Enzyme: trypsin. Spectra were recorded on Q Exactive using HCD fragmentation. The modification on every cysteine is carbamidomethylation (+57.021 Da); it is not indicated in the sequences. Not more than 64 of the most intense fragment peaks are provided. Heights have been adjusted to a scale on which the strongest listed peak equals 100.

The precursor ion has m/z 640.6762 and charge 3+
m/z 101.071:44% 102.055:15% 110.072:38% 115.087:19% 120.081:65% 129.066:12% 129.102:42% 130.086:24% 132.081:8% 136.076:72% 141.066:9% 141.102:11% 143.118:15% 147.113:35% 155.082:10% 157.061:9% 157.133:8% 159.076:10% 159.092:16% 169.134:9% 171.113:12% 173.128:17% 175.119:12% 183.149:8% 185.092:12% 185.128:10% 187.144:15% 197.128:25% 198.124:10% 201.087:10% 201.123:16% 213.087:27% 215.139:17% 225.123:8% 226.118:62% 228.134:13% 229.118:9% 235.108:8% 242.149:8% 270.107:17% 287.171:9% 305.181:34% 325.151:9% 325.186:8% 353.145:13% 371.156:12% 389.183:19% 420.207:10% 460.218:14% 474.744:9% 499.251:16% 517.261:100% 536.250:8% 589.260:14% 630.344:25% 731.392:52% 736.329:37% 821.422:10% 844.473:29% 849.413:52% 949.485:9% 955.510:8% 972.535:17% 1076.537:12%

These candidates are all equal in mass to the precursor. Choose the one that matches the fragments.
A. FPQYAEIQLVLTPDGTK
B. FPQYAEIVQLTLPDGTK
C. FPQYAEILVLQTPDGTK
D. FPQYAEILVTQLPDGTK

(B)

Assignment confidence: almost certain, 99%
Peak assignments:
| m/z | ion |
|---|---|
| 101.071 | immonium Q |
| 102.055 | immonium E |
| 120.081 | immonium F |
| 129.102 | y1-H2O+ |
| 130.086 | y1-NH3+ |
| 136.076 | immonium Y |
| 141.066 | int. GT-H2O |
| 147.113 | y1+ |
| 159.076 | int. GT |
| 185.092 | int. PD-CO |
| 187.144 | int. LT-CO |
| 197.128 | int. LT-H2O |
| 198.124 | int. PQ-CO |
| 201.087 | int. AE |
| 213.087 | int. PD |
| 215.139 | int. LT |
| 226.118 | int. PQ |
| 228.134 | int. VQ |
| 235.108 | int. YA |
| 242.149 | int. QL |
| 270.107 | int. PDG |
| 287.171 | y3-H2O+ |
| 305.181 | y3+ |
| 371.156 | int. PDGT |
| 389.183 | int. PQY |
| 420.207 | y4+ |
| 460.218 | int. PQYA |
| 499.251 | y5-H2O+ |
| 517.261 | y5+ |
| 536.250 | b4+ |
| 589.260 | int. PQYAE |
| 630.344 | y6+ |
| 731.392 | y7+ |
| 736.329 | b6+ |
| 821.422 | a7+ |
| 844.473 | y8+ |
| 849.413 | b7+ |
| 955.510 | y9-NH3+ |
| 972.535 | y9+ |
| 1076.537 | b9+ |